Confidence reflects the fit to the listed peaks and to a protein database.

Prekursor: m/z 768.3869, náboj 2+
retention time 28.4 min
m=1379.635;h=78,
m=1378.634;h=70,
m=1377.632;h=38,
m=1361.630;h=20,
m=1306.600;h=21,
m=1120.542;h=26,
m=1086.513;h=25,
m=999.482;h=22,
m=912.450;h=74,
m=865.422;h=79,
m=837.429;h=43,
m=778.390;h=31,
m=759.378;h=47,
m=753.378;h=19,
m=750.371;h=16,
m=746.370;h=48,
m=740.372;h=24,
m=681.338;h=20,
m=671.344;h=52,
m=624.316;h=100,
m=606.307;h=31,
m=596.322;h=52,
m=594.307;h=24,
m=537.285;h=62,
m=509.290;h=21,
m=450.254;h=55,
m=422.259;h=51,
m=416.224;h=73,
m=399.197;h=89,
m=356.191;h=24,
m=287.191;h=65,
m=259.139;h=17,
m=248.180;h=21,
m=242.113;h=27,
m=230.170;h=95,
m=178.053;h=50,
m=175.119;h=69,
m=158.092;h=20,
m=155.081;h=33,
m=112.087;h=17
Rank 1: [TMT6plex]-GYSSPGSPGTPGSR
Est. probability: 0.99
Elemental formula: C62[13C]4H103N18[15N]O23; Calculated mass: 1534.7579 Da; Precursor mass error: +0.9 ppm; Explained intensity: 73%; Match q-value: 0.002; Order not shown by the fragments: P5-G6, P8-T10, P11-S13
Fragment matches:
m=1379.635;h=78 <?>,
m=1378.634;h=70 <?>,
m=1377.632;h=38 <?>,
m=1361.630;h=20 <?>,
m=1306.600;h=21 <?>,
m=1120.542;h=26 <b10>,
m=1086.513;h=25 <y12>,
m=999.482;h=22 <y11>,
m=912.450;h=74 <y10>,
m=865.422;h=79 <b7>,
m=837.429;h=43 <a7>,
m=778.390;h=31 <b6>,
m=759.378;h=47 <p-H2O^2+>,
m=753.378;h=19 <?>,
m=750.371;h=16 <?>,
m=746.370;h=48 <?>,
m=740.372;h=24 <y8-H2O>,
m=681.338;h=20 <?>,
m=671.344;h=52 <y7>,
m=624.316;h=100 <b4>,
m=606.307;h=31 <b4-H2O>,
m=596.322;h=52 <a4>,
m=594.307;h=24 <?>,
m=537.285;h=62 <b3>,
m=509.290;h=21 <a3>,
m=450.254;h=55 <b2>,
m=422.259;h=51 <a2>,
m=416.224;h=73 <y4>,
m=399.197;h=89 <y4-NH3>,
m=356.191;h=24 <?>,
m=287.191;h=65 <b1>,
m=259.139;h=17 <?>,
m=248.180;h=21 <?>,
m=242.113;h=27 <int SPG>,
m=230.170;h=95 <tag ion>,
m=178.053;h=50 <?>,
m=175.119;h=69 <y1>,
m=158.092;h=20 <y1-NH3>,
m=155.081;h=33 <int PG>,
m=112.087;h=17 <imm. R-NH3>

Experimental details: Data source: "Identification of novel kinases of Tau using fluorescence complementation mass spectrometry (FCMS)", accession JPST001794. In terms of species, the sample is from Homo sapiens. Sample details: treatment: in vitro phosphorylation by ZAP70. Digestion enzyme: trypsin.